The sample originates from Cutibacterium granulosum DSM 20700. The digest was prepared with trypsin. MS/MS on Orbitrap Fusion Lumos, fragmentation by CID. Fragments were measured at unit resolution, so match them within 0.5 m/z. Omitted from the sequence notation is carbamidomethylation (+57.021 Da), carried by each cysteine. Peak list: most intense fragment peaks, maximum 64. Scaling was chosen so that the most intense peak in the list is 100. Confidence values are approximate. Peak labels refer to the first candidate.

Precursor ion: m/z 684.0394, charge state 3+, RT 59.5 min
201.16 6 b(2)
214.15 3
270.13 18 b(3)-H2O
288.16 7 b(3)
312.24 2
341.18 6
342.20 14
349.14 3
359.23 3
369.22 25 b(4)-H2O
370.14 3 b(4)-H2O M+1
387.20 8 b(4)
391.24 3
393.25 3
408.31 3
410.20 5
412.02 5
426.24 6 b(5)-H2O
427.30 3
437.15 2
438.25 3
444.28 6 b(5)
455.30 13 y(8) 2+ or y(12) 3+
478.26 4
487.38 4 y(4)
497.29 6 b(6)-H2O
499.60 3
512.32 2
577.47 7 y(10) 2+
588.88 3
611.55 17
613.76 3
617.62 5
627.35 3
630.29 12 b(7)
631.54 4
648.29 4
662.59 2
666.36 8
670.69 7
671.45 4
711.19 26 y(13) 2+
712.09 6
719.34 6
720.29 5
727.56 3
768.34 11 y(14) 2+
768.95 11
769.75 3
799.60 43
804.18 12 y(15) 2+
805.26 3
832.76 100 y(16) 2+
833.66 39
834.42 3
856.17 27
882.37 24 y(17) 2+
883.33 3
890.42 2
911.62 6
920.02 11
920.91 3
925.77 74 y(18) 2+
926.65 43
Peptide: SLSVGADGPLMLHDVALVQK
Certainty: high
Modifications: none; Elemental formula: C90H152N24O28S; Mass error: +1.7 ppm; Cleavages seen: 8 of 19; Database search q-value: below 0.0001; Protein: Catalase (H641_01728, U1GMU8); Residues: 23-42